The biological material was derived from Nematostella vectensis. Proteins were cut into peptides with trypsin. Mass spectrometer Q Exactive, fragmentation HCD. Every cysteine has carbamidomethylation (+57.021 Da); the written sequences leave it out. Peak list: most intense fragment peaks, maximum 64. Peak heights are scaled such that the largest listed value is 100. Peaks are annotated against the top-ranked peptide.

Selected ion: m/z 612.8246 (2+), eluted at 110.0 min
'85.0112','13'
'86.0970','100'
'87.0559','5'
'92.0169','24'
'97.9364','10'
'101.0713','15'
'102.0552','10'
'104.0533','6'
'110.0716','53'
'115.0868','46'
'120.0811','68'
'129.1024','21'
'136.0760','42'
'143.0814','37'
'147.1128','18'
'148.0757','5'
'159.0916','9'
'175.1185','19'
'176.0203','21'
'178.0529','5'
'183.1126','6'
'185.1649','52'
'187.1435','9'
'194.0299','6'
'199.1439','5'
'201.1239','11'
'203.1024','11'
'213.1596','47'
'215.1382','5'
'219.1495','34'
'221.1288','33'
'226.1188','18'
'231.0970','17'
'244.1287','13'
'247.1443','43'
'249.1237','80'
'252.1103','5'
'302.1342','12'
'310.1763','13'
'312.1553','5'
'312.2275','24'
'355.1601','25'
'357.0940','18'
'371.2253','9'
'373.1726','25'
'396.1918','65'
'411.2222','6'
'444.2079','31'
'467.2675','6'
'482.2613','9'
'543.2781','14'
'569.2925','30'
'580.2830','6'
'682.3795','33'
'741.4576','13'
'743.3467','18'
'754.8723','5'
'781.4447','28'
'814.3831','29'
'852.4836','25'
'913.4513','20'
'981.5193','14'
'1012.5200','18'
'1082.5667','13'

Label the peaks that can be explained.
* 147.1128 = y1
* 310.1763 = y2
* 411.2222 = y3
* 482.2613 = y4
* 569.2925 = y5
* 682.3795 = y6
* 781.4447 = y7
* 852.4836 = y8
* 981.5193 = y9
* 1082.5667 = y10
* 143.0814 = b1
* 244.1287 = b2
* 373.1726 = b3
* 444.2079 = b4
* 543.2781 = b5
* 129.1024 = y1-H2O
* 226.1188 = b2-H2O
* 355.1601 = b3-H2O
* 115.0868 = a1
* 302.1342 = TEA internal
* 86.0970 = imm L/I
* 102.0552 = imm E
* 136.0760 = imm Y

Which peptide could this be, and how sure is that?
[Carbamyl]-VTEAVLSATYK
P(correct): 90%

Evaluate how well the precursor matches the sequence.
m/z calculated: 612.8272. Resulting error: -4.2 ppm.

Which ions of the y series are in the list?
y1, y2, y3, y4, y5, y6, y7, y8, y9 and y10.